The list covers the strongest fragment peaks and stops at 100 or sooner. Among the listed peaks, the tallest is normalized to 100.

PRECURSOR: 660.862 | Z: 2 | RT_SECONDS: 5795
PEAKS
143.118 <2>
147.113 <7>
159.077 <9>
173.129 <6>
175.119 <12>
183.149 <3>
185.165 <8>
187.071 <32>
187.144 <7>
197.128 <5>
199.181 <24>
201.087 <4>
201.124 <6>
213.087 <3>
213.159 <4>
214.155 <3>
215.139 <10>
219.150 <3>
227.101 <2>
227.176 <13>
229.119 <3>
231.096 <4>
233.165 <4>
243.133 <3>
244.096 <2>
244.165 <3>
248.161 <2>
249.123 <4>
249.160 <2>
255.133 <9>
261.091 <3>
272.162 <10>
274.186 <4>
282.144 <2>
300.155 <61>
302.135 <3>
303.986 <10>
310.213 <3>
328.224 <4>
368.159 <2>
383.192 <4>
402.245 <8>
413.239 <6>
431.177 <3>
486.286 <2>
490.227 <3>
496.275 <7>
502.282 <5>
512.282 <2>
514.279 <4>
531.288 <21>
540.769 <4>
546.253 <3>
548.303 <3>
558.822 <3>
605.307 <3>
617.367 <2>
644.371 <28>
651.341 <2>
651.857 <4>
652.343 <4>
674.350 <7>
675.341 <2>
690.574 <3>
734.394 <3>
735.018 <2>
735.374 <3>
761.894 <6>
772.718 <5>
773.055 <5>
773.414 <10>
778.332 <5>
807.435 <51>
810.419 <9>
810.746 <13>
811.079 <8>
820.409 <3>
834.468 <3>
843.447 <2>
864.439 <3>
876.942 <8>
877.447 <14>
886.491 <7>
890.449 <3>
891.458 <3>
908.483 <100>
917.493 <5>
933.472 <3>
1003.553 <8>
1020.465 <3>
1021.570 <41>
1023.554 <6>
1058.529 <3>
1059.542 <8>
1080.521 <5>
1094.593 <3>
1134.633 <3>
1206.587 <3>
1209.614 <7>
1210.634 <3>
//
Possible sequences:
  DALLTYLEQVR: 99%
Modifications: none | Chemical formula: C59H97N15O19 | Monoisotopic mass: 1319.7085 Da | Matched intensity: 61% | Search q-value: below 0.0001 | From protein: Probable carboxypeptidase X1 (CPXM1, F6RWZ0) | Residues: 697-707 | Organism: Bos taurus | Neutral mass: 1319.709 Da | Residues whose order the peaks leave open: D1-A2
Fragment ions: a2 at 159.077, y1 at 175.119, b2 at 187.071, int. LT-CO at 187.144, int. LT-H2O at 197.128, int. LL-CO at 199.181, int. LT at 215.139, int. LL at 227.176, int. LE at 243.133, a3 at 272.162, y2 at 274.186, b3-H2O at 282.144, b3 at 300.155, int. LLT-H2O at 310.213, int. LLT at 328.224, y3 at 402.245, b4 at 413.239, b5-H2O at 496.275, y8-H2O²⁺ at 502.282, y4 at 531.288, y9-H2O²⁺ at 558.822, y5 at 644.371, p-H2O²⁺ at 651.857, p-NH3²⁺ at 652.343, y6 at 807.435, y7-NH3 at 891.458, y7 at 908.483, y8-H2O at 1003.553, y8 at 1021.570

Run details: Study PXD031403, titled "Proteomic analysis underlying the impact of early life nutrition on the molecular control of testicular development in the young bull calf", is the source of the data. Sample organism: Bos taurus. Experimental condition: material: testes parenchyma. Proteins were cut into peptides with trypsin. Tandem mass spectra were obtained on Q Exactive by means of HCD fragmentation.